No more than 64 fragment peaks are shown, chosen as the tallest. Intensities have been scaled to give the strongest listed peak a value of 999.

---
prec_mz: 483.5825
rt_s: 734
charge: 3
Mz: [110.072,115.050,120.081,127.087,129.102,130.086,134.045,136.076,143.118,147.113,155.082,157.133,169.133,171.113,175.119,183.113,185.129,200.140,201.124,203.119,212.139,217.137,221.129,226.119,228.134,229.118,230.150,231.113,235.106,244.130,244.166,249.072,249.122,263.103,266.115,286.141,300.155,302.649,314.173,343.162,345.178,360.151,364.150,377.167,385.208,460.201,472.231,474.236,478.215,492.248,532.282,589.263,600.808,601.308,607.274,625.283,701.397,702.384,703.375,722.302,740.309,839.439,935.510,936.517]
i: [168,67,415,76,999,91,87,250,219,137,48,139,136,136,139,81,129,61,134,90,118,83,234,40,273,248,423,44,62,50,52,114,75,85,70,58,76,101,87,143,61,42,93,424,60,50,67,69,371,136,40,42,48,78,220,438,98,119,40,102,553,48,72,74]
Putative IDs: {"TFQ[-17.0265]GPPHGIQVER": 0.30}
Observed mass: 1447.726 Da
Peaks accounted for: 120.081 immonium F, 221.129 a2, 110.072 immonium H, 175.119 y1, 701.397 y6, 314.173 y5-NH3++, 249.122 b2, 936.517 y8 M+1, 935.510 y8, 600.808 y11++, 231.113 b2-H2O, 360.151 b3

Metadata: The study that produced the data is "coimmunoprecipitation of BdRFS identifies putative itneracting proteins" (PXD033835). Organism of origin: Brachypodium distachyon. Experimental condition: material: leaf; health: healthy; extract: co-immunoprecipitation eluate, in-gel trypsin digest. The sample was digested using trypsin. Which instrument and fragmentation? Q Exactive HF and HCD.